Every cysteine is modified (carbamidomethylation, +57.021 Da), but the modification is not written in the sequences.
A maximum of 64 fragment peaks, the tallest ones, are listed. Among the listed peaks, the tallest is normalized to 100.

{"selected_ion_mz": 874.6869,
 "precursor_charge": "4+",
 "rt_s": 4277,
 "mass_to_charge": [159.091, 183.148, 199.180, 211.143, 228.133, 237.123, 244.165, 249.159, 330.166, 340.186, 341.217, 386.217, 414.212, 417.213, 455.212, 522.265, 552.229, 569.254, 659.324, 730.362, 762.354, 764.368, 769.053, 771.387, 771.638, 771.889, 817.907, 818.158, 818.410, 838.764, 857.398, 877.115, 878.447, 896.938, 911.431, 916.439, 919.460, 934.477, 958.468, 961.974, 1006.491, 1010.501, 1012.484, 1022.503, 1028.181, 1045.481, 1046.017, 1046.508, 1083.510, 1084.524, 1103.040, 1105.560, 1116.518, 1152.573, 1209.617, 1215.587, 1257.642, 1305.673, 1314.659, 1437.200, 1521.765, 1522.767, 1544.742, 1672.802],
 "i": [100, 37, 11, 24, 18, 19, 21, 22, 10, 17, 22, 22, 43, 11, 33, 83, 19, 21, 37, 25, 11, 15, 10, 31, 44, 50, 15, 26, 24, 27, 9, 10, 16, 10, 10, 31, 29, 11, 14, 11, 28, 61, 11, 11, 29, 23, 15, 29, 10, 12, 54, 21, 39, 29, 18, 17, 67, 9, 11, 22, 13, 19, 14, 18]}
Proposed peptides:
#1 AGVWPLEDNPLVNAPHIQSELVAEWAHPYSR	99%
Modifications: none; Formula: C160H235N43O46; Calculated monoisotopic mass: 3494.7371 Da; Precursor mass error: -5.3 ppm; Share of listed intensity explained: 63%; Backbone bonds with an ion: 18 of 30; Precursor neutral mass: 3494.718 Da
Annotated peaks:
ion	m/z
immonium W	159.091
internal-PL-CO	183.148
internal-PL	211.143
b3	228.133
y5²⁺	330.166
internal-PLE	340.186
a4	386.217
b4	414.212
internal-PLED	455.212
y4	522.265
internal-PLEDN	569.254
y5	659.324
y6	730.362
y13-NH3²⁺	764.368
y28⁴⁺	817.907
y28⁴⁺ iso1	818.158
y28⁴⁺ iso2	818.410
y22³⁺	838.764
y7	916.439
y16²⁺	961.974
y17²⁺	1010.501
y27³⁺	1028.181
y8	1045.481
y18²⁺	1046.017
y19²⁺	1103.040
y9	1116.518
y20²⁺	1152.573
y10	1215.587
y22²⁺	1257.642
y23²⁺	1314.659
y13	1544.742
y14	1672.802

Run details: For digestion, trypsin was used. Which instrument and fragmentation? Orbitrap Fusion Lumos and HCD.